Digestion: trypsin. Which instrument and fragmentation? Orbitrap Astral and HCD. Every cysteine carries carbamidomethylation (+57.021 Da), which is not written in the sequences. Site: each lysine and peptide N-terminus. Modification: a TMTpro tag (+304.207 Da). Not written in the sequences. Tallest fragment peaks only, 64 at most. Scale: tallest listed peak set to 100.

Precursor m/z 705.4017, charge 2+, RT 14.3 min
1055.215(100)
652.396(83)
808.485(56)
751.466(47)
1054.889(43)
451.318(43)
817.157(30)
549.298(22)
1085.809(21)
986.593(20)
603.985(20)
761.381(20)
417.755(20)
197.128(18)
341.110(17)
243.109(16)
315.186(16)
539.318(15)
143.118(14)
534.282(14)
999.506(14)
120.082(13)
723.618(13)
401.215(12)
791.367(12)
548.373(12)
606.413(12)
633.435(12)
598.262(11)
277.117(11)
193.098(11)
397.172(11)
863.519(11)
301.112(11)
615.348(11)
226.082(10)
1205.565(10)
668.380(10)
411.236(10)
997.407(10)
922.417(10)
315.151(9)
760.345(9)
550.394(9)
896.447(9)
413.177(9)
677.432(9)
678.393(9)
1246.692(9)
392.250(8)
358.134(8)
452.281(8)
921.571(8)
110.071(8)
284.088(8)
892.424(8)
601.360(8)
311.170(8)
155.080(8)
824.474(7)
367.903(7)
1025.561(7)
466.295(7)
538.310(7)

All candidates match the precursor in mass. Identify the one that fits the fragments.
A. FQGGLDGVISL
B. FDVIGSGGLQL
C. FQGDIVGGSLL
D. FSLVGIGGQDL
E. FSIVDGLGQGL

Candidate D.

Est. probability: 0.98
Fragment matches:
- 120.082: imm(F)
- 243.109: int(GGQ)
- 301.112: int(GQD)
- 358.134: int(GGQD)
- 452.281: b(1)
- 539.318: b(2)
- 652.396: b(3)
- 751.466: b(4)
- 808.485: b(5)
- 921.571: b(6)